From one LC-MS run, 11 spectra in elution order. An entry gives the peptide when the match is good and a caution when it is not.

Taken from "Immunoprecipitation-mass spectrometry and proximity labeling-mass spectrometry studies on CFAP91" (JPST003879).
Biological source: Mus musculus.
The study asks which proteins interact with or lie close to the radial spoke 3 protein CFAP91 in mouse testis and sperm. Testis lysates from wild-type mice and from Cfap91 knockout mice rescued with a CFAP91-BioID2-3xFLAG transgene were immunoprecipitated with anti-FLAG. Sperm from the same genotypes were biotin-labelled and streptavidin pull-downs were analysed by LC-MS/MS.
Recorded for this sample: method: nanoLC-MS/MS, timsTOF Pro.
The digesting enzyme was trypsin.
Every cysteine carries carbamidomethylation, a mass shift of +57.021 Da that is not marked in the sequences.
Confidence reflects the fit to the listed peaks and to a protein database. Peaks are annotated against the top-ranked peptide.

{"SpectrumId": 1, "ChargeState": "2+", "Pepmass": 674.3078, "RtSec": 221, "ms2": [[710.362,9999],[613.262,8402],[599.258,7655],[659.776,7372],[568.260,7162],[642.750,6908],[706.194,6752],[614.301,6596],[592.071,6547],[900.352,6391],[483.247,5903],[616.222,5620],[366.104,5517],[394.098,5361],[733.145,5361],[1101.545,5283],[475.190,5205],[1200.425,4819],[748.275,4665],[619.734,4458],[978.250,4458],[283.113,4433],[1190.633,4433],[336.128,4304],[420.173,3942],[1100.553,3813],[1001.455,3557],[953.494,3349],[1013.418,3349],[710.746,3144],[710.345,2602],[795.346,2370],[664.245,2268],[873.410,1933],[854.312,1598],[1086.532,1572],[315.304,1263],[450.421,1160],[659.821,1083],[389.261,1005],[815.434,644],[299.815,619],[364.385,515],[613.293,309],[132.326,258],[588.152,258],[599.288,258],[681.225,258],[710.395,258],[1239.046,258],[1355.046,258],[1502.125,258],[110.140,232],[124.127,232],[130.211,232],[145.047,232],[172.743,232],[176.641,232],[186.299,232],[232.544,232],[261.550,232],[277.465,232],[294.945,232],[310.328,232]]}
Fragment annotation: 475.190 = b4, 710.362 = y6, 873.410 = y7, 1100.553 = y9
Candidate sequences:
#1 CSVQYPATEHR | 0.90
Modifications: only the fixed ones
Formula: C56H86N18O19S

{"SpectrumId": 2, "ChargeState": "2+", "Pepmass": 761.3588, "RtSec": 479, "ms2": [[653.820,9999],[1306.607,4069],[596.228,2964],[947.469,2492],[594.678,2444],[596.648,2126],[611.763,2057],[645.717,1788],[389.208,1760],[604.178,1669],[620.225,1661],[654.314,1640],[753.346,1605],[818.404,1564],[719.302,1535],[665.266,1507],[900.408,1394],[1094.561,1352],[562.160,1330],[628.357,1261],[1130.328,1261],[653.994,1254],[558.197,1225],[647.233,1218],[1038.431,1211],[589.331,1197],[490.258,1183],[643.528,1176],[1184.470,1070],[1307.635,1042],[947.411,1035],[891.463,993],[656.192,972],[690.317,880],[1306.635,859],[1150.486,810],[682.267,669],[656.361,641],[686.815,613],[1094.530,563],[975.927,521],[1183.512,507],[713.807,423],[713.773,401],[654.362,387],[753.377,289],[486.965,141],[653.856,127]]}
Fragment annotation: 389.208 = y4, 490.258 = y5, 589.331 = y6, 653.820 = y13++, 719.302 = b7, 947.469 = y10, 1094.561 = y11, 1306.635 = y13, 1307.635 = y13 iso1
Candidate sequences:
#1 SQPDFGSDVVTGNAK | 0.99
Modifications: none
Formula: C64H100N18O25

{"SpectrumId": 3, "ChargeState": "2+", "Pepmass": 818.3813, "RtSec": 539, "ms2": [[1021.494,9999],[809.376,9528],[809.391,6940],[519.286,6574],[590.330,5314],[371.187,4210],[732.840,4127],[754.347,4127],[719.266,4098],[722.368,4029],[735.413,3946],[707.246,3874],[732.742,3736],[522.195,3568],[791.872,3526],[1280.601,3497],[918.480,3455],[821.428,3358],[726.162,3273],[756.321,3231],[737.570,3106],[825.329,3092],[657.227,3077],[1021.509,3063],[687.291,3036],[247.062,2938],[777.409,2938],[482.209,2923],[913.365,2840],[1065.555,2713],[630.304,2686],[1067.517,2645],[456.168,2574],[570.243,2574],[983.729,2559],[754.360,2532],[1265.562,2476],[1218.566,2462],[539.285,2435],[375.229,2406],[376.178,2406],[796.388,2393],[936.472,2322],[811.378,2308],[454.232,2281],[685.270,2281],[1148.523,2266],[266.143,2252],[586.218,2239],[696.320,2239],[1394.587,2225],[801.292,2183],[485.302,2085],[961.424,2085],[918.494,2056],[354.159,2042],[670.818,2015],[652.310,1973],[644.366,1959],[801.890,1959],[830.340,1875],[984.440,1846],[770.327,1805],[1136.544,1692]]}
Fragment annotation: 371.187 = b3, 375.229 = y3, 519.286 = y5, 590.330 = y6, 685.270 = b6-NH3, 754.360 = y14++, 809.376 = prec-H2O++, 1021.509 = y10, 1136.544 = y11, 1265.562 = y12
Candidate sequences:
#1 QLEEDSGTWAGSSLR | 0.99
Modifications: none
Formula: C68H106N20O27

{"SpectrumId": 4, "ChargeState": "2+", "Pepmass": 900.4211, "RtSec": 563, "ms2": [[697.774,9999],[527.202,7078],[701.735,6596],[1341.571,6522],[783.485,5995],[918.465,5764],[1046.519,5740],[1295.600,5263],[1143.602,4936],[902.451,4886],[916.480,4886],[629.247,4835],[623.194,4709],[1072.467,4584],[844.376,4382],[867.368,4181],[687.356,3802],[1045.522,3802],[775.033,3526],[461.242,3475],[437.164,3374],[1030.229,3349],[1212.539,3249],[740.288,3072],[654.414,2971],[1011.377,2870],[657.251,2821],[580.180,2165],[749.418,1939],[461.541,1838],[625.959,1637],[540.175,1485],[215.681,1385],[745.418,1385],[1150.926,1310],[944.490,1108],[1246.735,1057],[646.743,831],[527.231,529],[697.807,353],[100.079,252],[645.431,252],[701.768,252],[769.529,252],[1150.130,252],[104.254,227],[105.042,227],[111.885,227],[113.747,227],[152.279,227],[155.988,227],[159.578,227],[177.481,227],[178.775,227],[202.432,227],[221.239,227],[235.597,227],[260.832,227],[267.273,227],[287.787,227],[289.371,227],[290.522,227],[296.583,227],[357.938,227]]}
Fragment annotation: 657.251 = b6, 687.356 = y6, 867.368 = b8-NH3, 916.480 = y8, 1143.602 = y10, 1212.539 = b11
Candidate sequences:
#1 SGYGEYVQQTVQPGMR | 0.90
Modifications: none
Formula: C77H118N22O26S

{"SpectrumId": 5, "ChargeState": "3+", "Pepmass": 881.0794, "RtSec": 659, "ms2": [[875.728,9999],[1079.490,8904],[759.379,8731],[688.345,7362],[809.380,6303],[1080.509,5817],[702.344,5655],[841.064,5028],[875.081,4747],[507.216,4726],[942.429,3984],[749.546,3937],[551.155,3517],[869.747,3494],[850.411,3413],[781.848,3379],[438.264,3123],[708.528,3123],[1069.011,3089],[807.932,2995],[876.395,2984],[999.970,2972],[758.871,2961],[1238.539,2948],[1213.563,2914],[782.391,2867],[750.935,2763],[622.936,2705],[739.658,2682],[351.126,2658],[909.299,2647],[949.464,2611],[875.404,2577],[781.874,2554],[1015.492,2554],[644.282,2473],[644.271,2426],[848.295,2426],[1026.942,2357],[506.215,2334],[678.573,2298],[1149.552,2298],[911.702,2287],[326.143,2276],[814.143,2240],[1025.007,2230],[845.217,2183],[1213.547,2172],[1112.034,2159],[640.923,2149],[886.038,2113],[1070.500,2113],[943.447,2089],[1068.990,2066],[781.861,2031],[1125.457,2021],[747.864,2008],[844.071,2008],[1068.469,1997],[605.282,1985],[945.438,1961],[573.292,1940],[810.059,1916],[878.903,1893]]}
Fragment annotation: 326.143 = b3-H2O, 506.215 = y4, 507.216 = b4, 605.282 = y5, 644.282 = b5, 702.344 = b12++, 758.871 = b13++, 781.874 = y13++, 809.380 = y20+++, 850.411 = y14++, 875.081 = prec-H2O+++, 875.404 = prec-NH3+++, 878.903 = y15++, 942.429 = b8, 1079.490 = b9, 1112.034 = b19++, 1125.457 = y9, 1149.552 = y19++, 1213.563 = y20++, 1238.539 = y10
Candidate sequences:
#1 NTQYHLQGHPNIISCLCVSEDR | 0.99
Modifications: only the fixed ones
Formula: C110H173N35O37S2

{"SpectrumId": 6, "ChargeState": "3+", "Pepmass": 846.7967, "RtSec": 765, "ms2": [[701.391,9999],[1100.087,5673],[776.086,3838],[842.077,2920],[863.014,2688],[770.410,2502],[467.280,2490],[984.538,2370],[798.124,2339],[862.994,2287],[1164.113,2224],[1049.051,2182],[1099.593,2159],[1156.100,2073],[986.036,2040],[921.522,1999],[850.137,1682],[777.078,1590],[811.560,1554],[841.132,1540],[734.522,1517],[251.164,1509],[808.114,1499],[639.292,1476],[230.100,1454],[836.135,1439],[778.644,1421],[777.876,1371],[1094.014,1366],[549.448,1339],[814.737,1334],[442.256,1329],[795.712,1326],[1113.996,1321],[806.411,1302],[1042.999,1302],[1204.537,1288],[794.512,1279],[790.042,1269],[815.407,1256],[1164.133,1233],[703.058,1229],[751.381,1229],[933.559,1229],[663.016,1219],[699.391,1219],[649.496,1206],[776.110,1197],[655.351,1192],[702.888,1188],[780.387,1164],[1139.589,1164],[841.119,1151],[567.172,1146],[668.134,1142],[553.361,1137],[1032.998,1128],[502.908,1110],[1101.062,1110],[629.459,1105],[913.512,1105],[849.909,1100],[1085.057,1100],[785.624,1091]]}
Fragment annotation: 442.256 = b4, 701.391 = y14++, 841.119 = prec-NH3+++, 862.994 = y17++, 984.538 = y19++, 1049.051 = y20++, 1099.593 = y21++, 1139.589 = b22-NH3++
Candidate sequences:
#1 VLQTEENPLLPDEKPAPGLVPGPK | 0.60
#2 something unlisted | 0.40

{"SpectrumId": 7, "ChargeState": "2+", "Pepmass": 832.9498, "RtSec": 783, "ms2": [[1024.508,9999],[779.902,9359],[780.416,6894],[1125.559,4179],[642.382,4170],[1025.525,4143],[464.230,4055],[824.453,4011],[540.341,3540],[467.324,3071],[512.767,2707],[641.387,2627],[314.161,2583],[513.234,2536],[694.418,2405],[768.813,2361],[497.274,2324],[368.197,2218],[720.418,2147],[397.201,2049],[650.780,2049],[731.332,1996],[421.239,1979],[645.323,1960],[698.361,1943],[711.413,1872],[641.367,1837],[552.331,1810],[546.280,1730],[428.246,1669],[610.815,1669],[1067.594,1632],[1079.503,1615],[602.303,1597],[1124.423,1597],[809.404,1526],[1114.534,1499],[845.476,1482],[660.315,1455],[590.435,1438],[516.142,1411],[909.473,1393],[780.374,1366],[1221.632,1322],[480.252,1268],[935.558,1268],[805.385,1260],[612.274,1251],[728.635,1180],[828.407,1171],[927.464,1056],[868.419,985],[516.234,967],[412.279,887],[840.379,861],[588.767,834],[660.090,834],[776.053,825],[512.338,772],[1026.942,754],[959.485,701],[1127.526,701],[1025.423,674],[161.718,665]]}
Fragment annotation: 464.230 = y9++, 512.767 = y10++, 540.341 = b5, 610.815 = y12-H2O++, 641.387 = b6, 660.315 = y6, 720.418 = b7-H2O, 731.332 = y7, 824.453 = prec-NH3++, 927.464 = y9, 1024.508 = y10, 1125.559 = y11, 1221.632 = y12-NH3
Candidate sequences:
#1 ALELLTPPVADNANAR | 0.90
Modifications: none
Formula: C72H121N21O24

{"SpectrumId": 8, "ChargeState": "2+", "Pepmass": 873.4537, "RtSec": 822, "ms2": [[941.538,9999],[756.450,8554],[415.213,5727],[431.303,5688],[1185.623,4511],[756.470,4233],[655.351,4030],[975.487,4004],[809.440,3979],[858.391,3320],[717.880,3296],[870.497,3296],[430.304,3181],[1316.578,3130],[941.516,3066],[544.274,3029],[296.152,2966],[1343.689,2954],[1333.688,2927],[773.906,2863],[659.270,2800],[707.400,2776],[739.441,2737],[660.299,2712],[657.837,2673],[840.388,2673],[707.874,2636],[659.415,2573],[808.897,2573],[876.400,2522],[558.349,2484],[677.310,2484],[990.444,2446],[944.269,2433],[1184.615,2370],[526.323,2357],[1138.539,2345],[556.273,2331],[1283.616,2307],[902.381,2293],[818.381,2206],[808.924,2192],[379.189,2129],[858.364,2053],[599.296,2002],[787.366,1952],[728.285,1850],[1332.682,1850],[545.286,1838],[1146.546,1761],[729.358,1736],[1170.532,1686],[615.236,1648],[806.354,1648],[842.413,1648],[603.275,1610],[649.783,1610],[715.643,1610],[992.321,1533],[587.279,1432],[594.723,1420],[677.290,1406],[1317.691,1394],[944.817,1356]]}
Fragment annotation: 296.152 = b3-H2O, 415.213 = b4, 430.304 = y4, 544.274 = b5-H2O, 558.349 = y5, 657.837 = y12-NH3++, 659.415 = y6, 677.310 = b6, 707.874 = y13-H2O++, 739.441 = y7-NH3, 756.470 = y7, 787.366 = b7-H2O, 808.924 = y15++, 858.391 = b8-H2O, 870.497 = y8, 876.400 = b8, 941.538 = y9, 990.444 = b9, 1170.532 = b11-H2O, 1184.615 = y11, 1316.578 = b12
Candidate sequences:
#1 EALTFDQANPTQILGK | 0.99
Modifications: none
Formula: C77H124N20O26

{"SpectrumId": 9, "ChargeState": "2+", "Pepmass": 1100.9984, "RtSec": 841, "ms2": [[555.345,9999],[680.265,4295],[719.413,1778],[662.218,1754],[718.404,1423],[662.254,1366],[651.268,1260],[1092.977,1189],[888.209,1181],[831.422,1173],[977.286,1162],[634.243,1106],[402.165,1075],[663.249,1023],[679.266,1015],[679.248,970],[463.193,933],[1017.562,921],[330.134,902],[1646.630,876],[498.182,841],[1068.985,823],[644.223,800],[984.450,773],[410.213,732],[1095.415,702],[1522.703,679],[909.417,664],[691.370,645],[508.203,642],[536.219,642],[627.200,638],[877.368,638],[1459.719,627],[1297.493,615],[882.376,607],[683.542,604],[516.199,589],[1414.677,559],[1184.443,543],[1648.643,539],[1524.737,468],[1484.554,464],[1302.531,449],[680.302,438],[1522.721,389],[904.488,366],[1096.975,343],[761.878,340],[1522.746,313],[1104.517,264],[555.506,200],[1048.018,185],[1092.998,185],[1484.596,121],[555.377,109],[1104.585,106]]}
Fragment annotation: 402.165 = b4, 463.193 = int(QGNY), 498.182 = b5-H2O, 516.199 = b5, 555.345 = y5, 651.268 = a6, 662.254 = b6-NH3, 679.266 = b6, 718.404 = y6, 761.878 = y12++, 877.368 = b8, 904.488 = y7, 984.450 = y16-NH3++, 1017.562 = y8, 1184.443 = b10, 1297.493 = b11, 1522.746 = y12, 1646.630 = b13
Candidate sequences:
#1 TDQGNYPTCM[Oxidation]IWYPPLTK | 0.90
Modifications: oxidation on M10
Formula: C99H145N23O30S2

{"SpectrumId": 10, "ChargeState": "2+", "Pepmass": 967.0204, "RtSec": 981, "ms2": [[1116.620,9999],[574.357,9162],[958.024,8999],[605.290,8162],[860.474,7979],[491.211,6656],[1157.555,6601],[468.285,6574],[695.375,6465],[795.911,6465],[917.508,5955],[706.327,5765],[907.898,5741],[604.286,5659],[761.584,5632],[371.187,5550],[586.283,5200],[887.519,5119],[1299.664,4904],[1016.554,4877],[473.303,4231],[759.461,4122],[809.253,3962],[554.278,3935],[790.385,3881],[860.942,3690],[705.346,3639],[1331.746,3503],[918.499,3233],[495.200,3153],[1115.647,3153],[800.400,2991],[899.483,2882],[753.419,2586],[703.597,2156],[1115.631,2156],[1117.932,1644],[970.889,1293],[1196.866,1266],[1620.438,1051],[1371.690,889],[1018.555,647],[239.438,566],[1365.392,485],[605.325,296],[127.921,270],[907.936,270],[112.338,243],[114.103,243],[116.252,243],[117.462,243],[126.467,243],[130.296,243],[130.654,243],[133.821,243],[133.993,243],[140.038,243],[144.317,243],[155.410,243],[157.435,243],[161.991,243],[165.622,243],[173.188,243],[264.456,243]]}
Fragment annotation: 371.187 = b4-H2O, 473.303 = y5, 574.357 = y6, 586.283 = b6-H2O, 604.286 = b6, 705.346 = b7, 800.400 = b8-H2O, 887.519 = y9, 899.483 = b9-H2O, 917.508 = b9, 958.024 = prec-H2O++, 1016.554 = y10, 1115.631 = y11, 1157.555 = b11-H2O
Candidate sequences:
#1 TLSSSQTIVEEALTAGVVK | 0.90
Modifications: none
Formula: C83H145N21O31

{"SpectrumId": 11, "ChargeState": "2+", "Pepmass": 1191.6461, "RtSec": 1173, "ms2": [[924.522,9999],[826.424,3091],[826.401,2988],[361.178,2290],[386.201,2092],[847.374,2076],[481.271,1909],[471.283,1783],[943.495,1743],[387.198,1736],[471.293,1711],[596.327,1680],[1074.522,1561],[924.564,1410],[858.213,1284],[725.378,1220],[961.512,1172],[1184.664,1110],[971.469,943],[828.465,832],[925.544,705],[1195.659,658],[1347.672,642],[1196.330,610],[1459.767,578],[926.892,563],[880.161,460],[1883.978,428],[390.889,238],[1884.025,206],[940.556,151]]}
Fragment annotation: 386.201 = b4, 481.271 = b5-H2O, 725.378 = b7, 826.424 = b8, 924.522 = y8, 1184.664 = y10, 1883.978 = y16
Candidate sequences:
#1 SGQLLPETPFQFIPPNTLNLR | 0.90
Modifications: none
Formula: C110H172N28O31